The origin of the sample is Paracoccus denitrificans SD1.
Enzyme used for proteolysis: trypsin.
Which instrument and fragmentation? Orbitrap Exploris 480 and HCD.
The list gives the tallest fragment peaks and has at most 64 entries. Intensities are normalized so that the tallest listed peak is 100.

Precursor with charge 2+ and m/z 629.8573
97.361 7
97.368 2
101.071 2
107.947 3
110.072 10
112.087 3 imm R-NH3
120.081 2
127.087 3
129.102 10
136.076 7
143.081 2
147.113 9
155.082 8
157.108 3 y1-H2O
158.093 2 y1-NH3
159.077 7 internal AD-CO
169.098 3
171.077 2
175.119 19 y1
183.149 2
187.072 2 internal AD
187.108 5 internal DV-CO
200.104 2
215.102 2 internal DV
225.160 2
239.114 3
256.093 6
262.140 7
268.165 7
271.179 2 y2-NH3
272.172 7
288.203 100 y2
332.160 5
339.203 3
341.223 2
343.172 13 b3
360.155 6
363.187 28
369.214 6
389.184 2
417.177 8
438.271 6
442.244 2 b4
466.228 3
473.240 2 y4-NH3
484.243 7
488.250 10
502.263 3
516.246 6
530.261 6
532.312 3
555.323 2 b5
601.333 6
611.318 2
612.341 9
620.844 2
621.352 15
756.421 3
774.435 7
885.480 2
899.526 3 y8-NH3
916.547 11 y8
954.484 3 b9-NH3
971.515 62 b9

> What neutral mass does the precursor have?
Neutral mass = 2 × (m/z − 1.00728) = 1257.700 Da.

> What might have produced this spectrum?
RADVILTSDLR (confident, 99%)

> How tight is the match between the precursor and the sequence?
Against the calculated m/z of 629.8593, the error is -3.2 ppm.

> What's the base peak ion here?
m/z 288.203 is assigned as y2, that is, the last 2 residues (LR), charge 1+.

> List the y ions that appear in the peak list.
y1, y2 and y8.